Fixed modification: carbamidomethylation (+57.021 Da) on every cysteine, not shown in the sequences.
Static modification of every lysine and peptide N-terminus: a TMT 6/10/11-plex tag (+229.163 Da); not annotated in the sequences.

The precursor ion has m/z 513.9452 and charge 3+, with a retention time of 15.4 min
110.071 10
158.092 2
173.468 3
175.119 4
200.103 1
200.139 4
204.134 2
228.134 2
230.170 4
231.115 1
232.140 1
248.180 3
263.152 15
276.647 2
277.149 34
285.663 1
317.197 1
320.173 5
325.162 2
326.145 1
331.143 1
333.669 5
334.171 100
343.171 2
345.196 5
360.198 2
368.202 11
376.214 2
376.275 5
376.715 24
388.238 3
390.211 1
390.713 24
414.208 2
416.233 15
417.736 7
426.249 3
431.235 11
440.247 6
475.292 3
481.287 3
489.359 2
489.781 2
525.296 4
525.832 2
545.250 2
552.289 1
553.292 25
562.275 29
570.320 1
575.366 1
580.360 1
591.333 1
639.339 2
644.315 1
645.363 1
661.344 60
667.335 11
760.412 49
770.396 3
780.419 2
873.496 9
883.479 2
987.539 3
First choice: DAHNIVVMAQGR
ID confidence: 99%
Could also be: none found
Modified residues: only the fixed ones
Elemental formula: C62[13C]4H111N20[15N]O19S
Calculated mass: 1538.8190 Da
Error: -3.4 ppm
Matched intensity: 79%
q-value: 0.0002
From protein: Mating factor A secretion protein STE6-like protein (CTHT_0025690, G0S617)
Residues: 649-660
Species: Chaetomium thermophilum
Observed mass: 1538.814 Da
Peak assignments:
- y1, 175.12
- y2, 232.14
- y3, 360.20
- y4, 431.24
- y5, 562.28
- y6, 661.34
- y7, 760.41
- y8, 873.50
- y9, 987.54
- b1, 345.20
- b2, 416.23
- b3, 553.29
- b3^2, 277.15
- b4, 667.34
- b4^2, 334.17
- b5, 780.42
- b5^2, 390.71
- b6^2, 440.25
- b7^2, 489.78
- y1-17, 158.09
- y3-17, 343.17
- y4-17, 414.21
- y5-17, 545.25
- y6-17, 644.32
- b4-18^2, 325.16
- a2, 388.24
- a3, 525.30
- a4, 639.34
- AQ internal, 200.10
- NI-28 internal, 200.14
- NI internal, 228.13
- VM internal, 231.12
- MAQ internal, 331.14
- imm. H, 110.07
- cleaved tag, 230.17

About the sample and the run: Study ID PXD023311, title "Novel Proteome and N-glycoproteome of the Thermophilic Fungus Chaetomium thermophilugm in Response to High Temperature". Sample from Thermochaetoides thermophila. The sample: strain: CGMCC 3.17990; material: mycelium; medium: CCM medium; time: 3 days growth; temperature: 30, 50 and 55 °C mixed in one TMT set; fraction: 10. Proteins were cut into peptides with trypsin. Spectra from Q Exactive Plus, fragmentation method HCD.